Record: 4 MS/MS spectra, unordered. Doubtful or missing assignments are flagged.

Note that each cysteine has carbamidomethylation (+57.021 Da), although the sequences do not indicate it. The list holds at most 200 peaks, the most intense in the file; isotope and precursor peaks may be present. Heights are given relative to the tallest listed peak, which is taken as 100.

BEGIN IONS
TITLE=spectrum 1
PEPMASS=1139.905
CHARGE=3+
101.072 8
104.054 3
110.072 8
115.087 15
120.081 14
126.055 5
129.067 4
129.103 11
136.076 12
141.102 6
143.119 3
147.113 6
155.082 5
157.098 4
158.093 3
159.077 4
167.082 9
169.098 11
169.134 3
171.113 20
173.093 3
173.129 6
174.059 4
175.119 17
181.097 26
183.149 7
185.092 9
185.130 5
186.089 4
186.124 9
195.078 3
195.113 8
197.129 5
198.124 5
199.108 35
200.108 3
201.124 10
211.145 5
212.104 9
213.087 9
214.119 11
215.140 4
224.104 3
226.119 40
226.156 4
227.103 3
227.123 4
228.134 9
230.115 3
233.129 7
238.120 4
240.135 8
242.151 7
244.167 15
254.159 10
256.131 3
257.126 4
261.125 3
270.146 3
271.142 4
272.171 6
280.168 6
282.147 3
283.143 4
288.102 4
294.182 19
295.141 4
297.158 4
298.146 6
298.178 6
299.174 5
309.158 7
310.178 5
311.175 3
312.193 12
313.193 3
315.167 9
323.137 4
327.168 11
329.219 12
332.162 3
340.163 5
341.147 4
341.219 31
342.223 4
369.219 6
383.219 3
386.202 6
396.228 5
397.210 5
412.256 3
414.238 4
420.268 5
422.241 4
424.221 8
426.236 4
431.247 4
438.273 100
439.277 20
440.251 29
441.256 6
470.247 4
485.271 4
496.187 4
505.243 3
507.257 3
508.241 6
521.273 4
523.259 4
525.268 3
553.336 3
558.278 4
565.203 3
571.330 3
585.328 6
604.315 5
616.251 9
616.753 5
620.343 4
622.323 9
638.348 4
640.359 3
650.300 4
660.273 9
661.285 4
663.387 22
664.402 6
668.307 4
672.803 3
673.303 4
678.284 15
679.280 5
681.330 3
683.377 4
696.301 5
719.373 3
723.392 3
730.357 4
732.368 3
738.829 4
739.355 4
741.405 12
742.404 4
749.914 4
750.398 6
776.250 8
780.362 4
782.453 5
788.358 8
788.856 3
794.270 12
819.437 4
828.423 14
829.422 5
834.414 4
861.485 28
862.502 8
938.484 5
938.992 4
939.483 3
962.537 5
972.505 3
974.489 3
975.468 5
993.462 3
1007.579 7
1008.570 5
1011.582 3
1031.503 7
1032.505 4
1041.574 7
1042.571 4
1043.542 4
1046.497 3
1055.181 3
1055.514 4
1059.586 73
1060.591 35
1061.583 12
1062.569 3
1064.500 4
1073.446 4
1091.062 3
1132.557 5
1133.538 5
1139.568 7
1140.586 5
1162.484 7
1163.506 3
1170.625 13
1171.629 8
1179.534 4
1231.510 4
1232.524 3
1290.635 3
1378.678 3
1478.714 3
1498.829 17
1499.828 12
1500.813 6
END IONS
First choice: S(ph)SSDHSLPSIASLNVGSSLPTLQPTPTPQPPPK
Assignment confidence: toss-up
Runners-up: SSS(ph)DHSLPSIASLNVGSSLPTLQPTPTPQPPPK - long shot; SS(ph)SDHSLPSIASLNVGSSLPTLQPTPTPQPPPK - long shot; SSSDHS(ph)LPSIASLNVGSSLPTLQPTPTPQPPPK - long shot
What each peak is (first sequence):
ion	m/z
imm Q	101.072
imm H	110.072
y1-H2O	129.103
y1	147.113
y3^2+	171.113
y2-H2O	226.156
y2	244.167
int. NVG	271.142
int. SLP-H2O	280.168
int. LPT-H2O	294.182
int. SLN-H2O	297.158
int. SLP	298.178
int. QPT-H2O	309.158
int. LPT	312.193
int. LPT iso1	313.193
int. SLN	315.167
int. QPT	327.168
y3	341.219
y3 iso1	342.223
int. ASLN	386.202
int. PTPT	397.210
int. SLNV	414.238
y8-H2O^2+	422.241
int. QPTP	424.221
y8^2+	431.247
y4	438.273
y4 iso1	439.277
int. PTLQ	440.251
int. PTLQ iso1	441.256
int. PTPQP	521.273
b12-H2O^2+	616.251
b12-H2O^2+ iso1	616.753
int. PTPTPQ	622.323
int. PTLQPT	638.348
y6	663.387
b13-H2O^2+	672.803
b13-H2O^2+ iso1	673.303
b7-H3PO4	696.301
b14^2+	738.829
y14-NH3^2+	741.405
y14^2+	749.914
b15^2+	788.358
b15^2+ iso1	788.856
b7	794.270
y8	861.485
y9	962.537
b10-H3PO4	993.462
y10-H2O	1041.574
y10-H2O iso1	1042.571
y10	1059.586
y10 iso1	1060.591
b11-H3PO4	1064.500
b11	1162.484
y11-NH3	1170.625
y11-NH3 iso1	1171.629
b12-H2O	1231.510
b12-H2O iso1	1232.524
y14	1498.829
y14 iso1	1499.828

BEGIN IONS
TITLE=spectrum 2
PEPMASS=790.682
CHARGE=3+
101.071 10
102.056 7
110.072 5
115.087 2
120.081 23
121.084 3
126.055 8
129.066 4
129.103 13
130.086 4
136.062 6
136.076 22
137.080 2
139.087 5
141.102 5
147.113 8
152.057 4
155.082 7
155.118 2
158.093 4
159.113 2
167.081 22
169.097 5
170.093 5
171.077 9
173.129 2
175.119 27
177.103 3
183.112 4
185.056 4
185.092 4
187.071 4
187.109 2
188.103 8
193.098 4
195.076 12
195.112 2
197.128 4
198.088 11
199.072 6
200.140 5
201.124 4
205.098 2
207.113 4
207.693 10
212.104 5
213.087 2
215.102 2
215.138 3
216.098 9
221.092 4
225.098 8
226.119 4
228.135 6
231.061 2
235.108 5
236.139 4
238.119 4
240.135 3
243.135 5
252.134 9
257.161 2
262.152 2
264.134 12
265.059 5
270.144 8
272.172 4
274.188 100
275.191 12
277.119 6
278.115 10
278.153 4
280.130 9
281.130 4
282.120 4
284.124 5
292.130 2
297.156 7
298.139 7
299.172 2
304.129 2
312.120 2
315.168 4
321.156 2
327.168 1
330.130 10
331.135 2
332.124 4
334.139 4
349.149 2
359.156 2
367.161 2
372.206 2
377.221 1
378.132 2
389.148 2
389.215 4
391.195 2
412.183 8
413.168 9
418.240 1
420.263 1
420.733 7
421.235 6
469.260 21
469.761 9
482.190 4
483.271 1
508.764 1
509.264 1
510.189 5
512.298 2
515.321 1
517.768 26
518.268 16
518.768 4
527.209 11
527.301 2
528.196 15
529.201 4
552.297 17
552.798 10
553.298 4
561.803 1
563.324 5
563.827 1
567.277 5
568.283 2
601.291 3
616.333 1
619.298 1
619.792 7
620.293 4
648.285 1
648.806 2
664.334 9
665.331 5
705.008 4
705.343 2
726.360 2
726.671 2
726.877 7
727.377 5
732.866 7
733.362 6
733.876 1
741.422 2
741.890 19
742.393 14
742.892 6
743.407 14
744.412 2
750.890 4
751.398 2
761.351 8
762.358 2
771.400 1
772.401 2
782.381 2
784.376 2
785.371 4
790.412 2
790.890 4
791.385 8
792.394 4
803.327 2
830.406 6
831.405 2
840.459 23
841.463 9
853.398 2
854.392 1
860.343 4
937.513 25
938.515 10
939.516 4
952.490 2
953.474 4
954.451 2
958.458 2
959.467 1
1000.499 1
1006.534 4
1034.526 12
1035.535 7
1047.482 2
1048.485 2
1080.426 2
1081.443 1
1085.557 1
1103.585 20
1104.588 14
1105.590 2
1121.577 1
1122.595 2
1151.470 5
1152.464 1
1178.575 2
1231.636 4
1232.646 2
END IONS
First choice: QSVDDFEGYGAPS(ph)PPPKEDVR
Assignment confidence: near certain
Calculated monoisotopic mass: 2369.0213 Da
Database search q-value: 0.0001
What each peak is:
ion	m/z
a1	101.071
imm E	102.056
imm F	120.081
imm F iso1	121.084
int. GA	129.066
imm Y	136.076
imm Y iso1	137.080
int. AP-CO	141.102
y1-NH3	158.093
int. SV-CO	159.113
int. AP	169.097
y1	175.119
int. EG	187.071
int. SV	187.109
a2	188.103
int. GY-CO	193.098
y3^2+	195.112
b2-H2O	198.088
b2-NH3	199.072
int. VD	215.102
b2	216.098
int. GY	221.092
int. GAP	226.119
int. DD	231.061
y2-NH3	257.161
int. PS(ph)	265.059
y2	274.188
y2 iso1	275.191
int. FE	277.119
int. GYG	278.115
int. YGA	292.130
b3-H2O	297.156
b3-NH3	298.139
b3	315.168
int. VDD	330.130
int. VDD iso1	331.135
int. FEG	334.139
int. GYGA	349.149
y6^2+	372.206
int. DDF	378.132
y3	389.215
b4-H2O	412.183
b4-NH3	413.168
int. PPPK	420.263
y7^2+	420.733
y7^2+ iso1	421.235
y8^2+	469.260
y8^2+ iso1	469.761
b5-H2O	527.209
b5-NH3	528.196
b5-NH3 iso1	529.201
y10-H3PO4^2+	552.297
y10-H3PO4^2+ iso1	552.798
y10-H3PO4^2+ iso2	553.298
int. PPKED	567.277
int. PPKED iso1	568.283
y10^2+	601.291
int. PPPKED	664.334
y6	743.407
y6 iso1	744.412
b7-H2O	803.327
y7	840.459
y7 iso1	841.463
b8-H2O	860.343
y8	937.513
y8 iso1	938.515
y8 iso2	939.516
y9-H3PO4	1006.534
b10-H2O	1080.426
y10-H3PO4	1103.585
y10-H3PO4 iso1	1104.588
y10-H3PO4 iso2	1105.590
b11-H2O	1151.470
b11-H2O iso1	1152.464
y12-H3PO4	1231.636
y12-H3PO4 iso1	1232.646

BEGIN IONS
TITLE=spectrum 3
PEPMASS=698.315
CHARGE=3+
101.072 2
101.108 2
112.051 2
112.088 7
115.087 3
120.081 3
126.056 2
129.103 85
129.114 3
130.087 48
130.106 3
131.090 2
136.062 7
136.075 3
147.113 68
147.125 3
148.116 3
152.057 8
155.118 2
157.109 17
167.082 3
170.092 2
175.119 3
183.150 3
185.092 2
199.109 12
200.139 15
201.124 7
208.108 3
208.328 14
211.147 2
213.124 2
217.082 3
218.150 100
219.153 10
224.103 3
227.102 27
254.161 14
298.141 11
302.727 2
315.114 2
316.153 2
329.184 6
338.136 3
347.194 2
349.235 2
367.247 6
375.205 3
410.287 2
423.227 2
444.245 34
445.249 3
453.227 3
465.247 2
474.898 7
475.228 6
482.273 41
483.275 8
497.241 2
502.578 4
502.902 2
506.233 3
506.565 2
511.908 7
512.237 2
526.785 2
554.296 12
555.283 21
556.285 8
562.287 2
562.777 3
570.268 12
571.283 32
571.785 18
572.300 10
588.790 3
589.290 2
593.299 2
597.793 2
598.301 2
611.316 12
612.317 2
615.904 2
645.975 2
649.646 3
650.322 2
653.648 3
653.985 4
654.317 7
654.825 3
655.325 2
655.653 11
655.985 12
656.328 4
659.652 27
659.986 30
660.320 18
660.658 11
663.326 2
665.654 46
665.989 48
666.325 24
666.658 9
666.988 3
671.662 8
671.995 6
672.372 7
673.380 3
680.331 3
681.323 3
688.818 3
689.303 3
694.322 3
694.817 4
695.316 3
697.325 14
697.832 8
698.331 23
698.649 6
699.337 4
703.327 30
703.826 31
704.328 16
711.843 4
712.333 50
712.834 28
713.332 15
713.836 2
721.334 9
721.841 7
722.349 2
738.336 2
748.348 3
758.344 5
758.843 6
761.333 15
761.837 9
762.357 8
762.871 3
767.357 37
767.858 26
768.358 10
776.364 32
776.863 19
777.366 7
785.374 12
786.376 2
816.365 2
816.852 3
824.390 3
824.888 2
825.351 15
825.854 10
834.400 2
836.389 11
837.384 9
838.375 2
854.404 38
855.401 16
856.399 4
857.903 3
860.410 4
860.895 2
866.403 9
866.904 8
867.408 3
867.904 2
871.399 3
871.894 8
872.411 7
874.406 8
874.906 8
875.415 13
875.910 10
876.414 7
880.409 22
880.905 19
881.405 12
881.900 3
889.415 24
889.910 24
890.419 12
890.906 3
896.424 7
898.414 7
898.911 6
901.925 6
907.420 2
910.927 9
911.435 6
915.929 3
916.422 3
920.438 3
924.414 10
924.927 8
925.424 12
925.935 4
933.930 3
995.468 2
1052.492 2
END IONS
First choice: RPLDESSS(ph)PSRNDQPEAK
Assignment confidence: likely
Runners-up: RPLDESSSPS(ph)RNDQPEAK - long shot; RPLDESS(ph)SPSRNDQPEAK - long shot
What each peak is (first sequence):
ion	m/z
imm Q	101.072
imm K	101.108
imm R-NH3	112.088
y1-H2O	129.103
a1	129.114
y1-NH3	130.087
y1-H2O iso1	130.106
y1-NH3 iso1	131.090
y1	147.113
y1 iso1	148.116
int. PS-H2O	167.082
b3-H2O^2+	175.119
int. PS	185.092
int. PE-CO	199.109
y2-H2O	200.139
y2-NH3	201.124
int. ES	217.082
y2	218.150
y2 iso1	219.153
int. PE	227.102
b2	254.161
int. PEA	298.141
y3-H2O	329.184
y3	347.194
b3-H2O	349.235
b3	367.247
y4	444.245
y4 iso1	445.249
b4-NH3	465.247
b4	482.273
b4 iso1	483.275
y5-H2O	554.296
y5-NH3	555.283
y5-NH3 iso1	556.285
y10-NH3^2+	562.777
y10^2+	571.283
y10^2+ iso1	571.785
y5	572.300
b5-H2O	593.299
b11-H3PO4^2+	597.793
b5	611.316
b5 iso1	612.317
p-H3PO4^3+	665.654
p-H3PO4^3+ iso1	665.989
p-H3PO4^3+ iso2	666.325
p-H3PO4^3+ iso3	666.658
b6-H2O	680.331
b6-NH3	681.323
b13-H3PO4^2+	712.333
b13-H3PO4^2+ iso1	712.834
b13-H3PO4^2+ iso2	713.332
b13-H3PO4^2+ iso3	713.836
b14-H3PO4^2+	776.364
b14-H3PO4^2+ iso1	776.863
b14-H3PO4^2+ iso2	777.366
b7	785.374
b7 iso1	786.376
b14^2+	825.351
b14^2+ iso1	825.854
b8-H3PO4	854.404
b8-H3PO4 iso1	855.401
b8-H3PO4 iso2	856.399
y16-H3PO4^2+	871.399
b16-H3PO4^2+	889.415
b16-H3PO4^2+ iso1	889.910
b16-H3PO4^2+ iso2	890.419
b17-H3PO4^2+	924.927
b17-H3PO4^2+ iso1	925.424

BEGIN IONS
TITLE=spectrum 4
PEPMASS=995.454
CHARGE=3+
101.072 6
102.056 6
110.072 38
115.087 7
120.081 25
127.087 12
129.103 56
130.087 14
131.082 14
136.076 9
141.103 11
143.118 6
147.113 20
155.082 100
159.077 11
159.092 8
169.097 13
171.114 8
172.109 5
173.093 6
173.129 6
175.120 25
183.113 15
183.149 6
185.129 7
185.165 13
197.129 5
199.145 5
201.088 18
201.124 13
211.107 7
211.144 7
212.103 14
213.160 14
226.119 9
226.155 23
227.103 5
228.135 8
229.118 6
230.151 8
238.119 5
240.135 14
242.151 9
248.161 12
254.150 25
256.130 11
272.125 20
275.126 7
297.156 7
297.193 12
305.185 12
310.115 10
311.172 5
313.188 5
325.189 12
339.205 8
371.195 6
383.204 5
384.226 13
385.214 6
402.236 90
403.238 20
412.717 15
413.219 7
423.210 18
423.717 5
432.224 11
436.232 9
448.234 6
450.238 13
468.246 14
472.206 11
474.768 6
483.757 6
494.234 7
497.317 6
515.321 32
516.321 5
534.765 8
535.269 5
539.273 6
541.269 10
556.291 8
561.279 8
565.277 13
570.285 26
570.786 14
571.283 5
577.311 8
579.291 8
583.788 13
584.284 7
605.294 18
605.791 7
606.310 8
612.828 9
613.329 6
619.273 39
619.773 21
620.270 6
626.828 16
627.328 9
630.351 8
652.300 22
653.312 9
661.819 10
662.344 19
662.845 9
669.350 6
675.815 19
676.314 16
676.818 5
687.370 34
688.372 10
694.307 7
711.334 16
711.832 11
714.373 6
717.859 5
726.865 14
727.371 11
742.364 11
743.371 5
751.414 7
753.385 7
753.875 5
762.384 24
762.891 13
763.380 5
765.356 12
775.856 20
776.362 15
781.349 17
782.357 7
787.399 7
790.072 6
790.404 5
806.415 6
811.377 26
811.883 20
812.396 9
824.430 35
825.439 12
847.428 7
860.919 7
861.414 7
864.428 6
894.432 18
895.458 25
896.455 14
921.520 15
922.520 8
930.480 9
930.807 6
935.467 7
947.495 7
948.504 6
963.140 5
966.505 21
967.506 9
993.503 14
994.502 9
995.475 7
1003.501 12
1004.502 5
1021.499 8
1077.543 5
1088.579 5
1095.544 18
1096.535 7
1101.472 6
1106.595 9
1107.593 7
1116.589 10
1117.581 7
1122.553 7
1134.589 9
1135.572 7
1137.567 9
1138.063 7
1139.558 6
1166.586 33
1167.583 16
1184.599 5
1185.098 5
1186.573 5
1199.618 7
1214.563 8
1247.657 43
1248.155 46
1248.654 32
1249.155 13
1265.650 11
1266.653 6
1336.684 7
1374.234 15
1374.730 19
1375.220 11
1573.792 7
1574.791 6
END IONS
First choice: (ac)-S(ph)VKEHHS(ph)TVGAIAEAVAEAAHGDLPGTK
Assignment confidence: likely
Runners-up: (ac)-S(ph)VKEHHST(ph)VGAIAEAVAEAAHGDLPGTK - long shot
What each peak is (first sequence):
ion	m/z
imm E	102.056
imm H	110.072
int. PG-CO	127.087
y1-H2O	129.103
y1-NH3	130.087
int. GT-CO	131.082
int. AV-CO	143.118
y1	147.113
int. PG	155.082
int. GT	159.077
int. AV	171.114
int. AE-CO	173.093
int. TV-CO	173.129
int. TV-H2O	183.113
int. LP-CO	183.149
int. AI	185.129
int. AE	201.088
int. TV	201.124
b2-H3PO4	211.107
int. LP	211.144
int. VGA	228.135
int. DL	229.118
y2-H2O	230.151
int. PGT-H2O	238.119
int. GAI	242.151
y2	248.161
int. PGT	256.130
int. AEA	272.125
int. HH	275.126
y3	305.185
int. HGD	310.115
int. GAIA	313.188
b3-H3PO4	339.205
int. AEAV	371.195
y4-H2O	384.226
y4-NH3	385.214
y4	402.236
y4 iso1	403.238
y8^2+	412.717
y8^2+ iso1	413.219
y9^2+	448.234
b4-H3PO4	468.246
y10^2+	483.757
y5	515.321
y5 iso1	516.321
y11-H2O^2+	539.273
y12^2+	583.788
b11-H3PO4^2+	619.273
b11-H3PO4^2+ iso1	619.773
b11-H3PO4^2+ iso2	620.270
y6	630.351
y7-H2O	669.350
b12-H3PO4^2+	675.815
b12-H3PO4^2+ iso1	676.314
b12-H3PO4^2+ iso2	676.818
y7	687.370
y7 iso1	688.372
b13-H3PO4^2+	711.334
b13-H3PO4^2+ iso1	711.832
b6-H3PO4	742.364
b6-H3PO4 iso1	743.371
b14-H3PO4^2+	775.856
b14-H3PO4^2+ iso1	776.362
y8-H2O	806.415
b15-H3PO4^2+	811.377
b15-H3PO4^2+ iso1	811.883
y8	824.430
y8 iso1	825.439
b16-H3PO4^2+	860.919
b16-H3PO4^2+ iso1	861.414
y9	895.458
y9 iso1	896.455
y20-NH3^2+	930.480
y10	966.505
y10 iso1	967.506
y11-H2O	1077.543
y11	1095.544
y12	1166.586
y12 iso1	1167.583
y13-H2O	1247.657
y13-H2O iso1	1248.654
y13	1265.650
y13 iso1	1266.653
y14	1336.684

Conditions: Material from Neurospora crassa was analysed. Experimental condition: strain: FGSC 2489; genotype: wild type; medium: Vogel's salts, pre-grown on 2% sucrose; treatment: D-glucose; dose: 2 mM; time: 2 minute; extract: IMAC phosphopeptide enrichment. The sample was digested using trypsin. The instrument in this experiment was Q Exactive.